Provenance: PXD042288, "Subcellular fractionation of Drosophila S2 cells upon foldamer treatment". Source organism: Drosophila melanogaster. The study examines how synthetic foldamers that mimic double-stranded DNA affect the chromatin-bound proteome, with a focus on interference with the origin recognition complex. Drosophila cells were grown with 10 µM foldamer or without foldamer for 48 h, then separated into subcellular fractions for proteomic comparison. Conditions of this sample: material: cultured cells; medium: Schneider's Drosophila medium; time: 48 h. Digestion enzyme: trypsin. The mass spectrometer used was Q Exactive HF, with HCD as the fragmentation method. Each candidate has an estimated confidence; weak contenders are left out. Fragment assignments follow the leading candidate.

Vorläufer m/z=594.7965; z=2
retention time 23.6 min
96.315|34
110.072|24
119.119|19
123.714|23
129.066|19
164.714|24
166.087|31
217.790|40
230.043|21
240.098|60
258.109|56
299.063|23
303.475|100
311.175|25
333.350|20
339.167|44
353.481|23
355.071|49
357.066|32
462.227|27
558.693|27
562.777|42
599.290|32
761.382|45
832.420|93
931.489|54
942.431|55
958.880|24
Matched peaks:
y7: 761.382
y8: 832.420
y9: 931.489
b2: 258.109
b2-H2O: 240.098
b3-H2O: 339.167
Potential peptides:
- EQVANGEQVSK - probable, 90%
Mods: none; Calculated mass: 1187.5782 Da; Bond coverage: 3 of 10; Protein match: Aspartate--tRNA ligase, cytoplasmic (AspRS, Q9XYM1); Location: 6-16; Measured neutral mass: 1187.578 Da; Order taken from the database: E1-Q2, N5-K11